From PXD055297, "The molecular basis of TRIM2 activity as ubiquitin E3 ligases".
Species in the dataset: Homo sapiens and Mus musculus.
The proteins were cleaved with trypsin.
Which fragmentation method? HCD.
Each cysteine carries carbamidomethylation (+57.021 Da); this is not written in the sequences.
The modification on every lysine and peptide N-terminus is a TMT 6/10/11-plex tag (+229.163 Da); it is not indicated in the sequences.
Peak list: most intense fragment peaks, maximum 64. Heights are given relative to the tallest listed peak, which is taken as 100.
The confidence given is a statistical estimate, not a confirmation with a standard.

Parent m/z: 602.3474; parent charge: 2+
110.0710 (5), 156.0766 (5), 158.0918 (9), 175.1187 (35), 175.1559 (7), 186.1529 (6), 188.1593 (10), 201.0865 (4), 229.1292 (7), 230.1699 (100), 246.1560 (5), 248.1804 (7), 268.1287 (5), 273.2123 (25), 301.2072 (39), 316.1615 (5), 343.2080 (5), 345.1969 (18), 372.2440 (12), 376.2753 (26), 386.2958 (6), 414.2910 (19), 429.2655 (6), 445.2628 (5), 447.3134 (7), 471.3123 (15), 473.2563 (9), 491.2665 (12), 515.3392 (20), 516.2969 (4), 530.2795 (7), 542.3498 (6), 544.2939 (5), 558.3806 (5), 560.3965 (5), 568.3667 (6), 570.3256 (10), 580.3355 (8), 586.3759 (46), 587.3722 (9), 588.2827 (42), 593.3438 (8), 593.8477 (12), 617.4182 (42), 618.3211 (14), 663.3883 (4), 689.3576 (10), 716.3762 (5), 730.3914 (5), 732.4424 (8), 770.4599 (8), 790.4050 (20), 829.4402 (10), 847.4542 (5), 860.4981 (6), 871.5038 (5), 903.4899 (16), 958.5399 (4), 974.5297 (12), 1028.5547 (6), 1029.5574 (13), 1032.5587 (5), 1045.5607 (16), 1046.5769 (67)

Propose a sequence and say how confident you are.
ALTAPSTSAR
Confidence in the match: secure

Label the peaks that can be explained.
cleaved tag 230.1699 | b4 586.3759 | b1 301.2072 | y1 175.1187 | a1 273.2123 | y8 790.4050 | b3 515.3392 | b2 414.2910 | y9 903.4899 | y6 618.3211 | parent-18^2+ 13C 593.8477 | y7 689.3576 | y1-17 158.0918 | parent-18^2+ 593.3438 | b6 770.4599 | y2-17 229.1292 | a2 386.2958 | b4-18 568.3667 | y3-17 316.1615 | y2 246.1560 | a4 558.3806 | b7 871.5038 | b8 958.5399

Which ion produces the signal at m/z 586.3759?
The ion observed at m/z 586.3759 is b4. It represents the first 4 residues (ALTA), charge 1+.

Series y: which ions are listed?
y1, y2, y6, y7, y8 and y9.

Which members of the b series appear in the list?
b1, b2, b3, b4, b6, b7 and b8.

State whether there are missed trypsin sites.
No, none.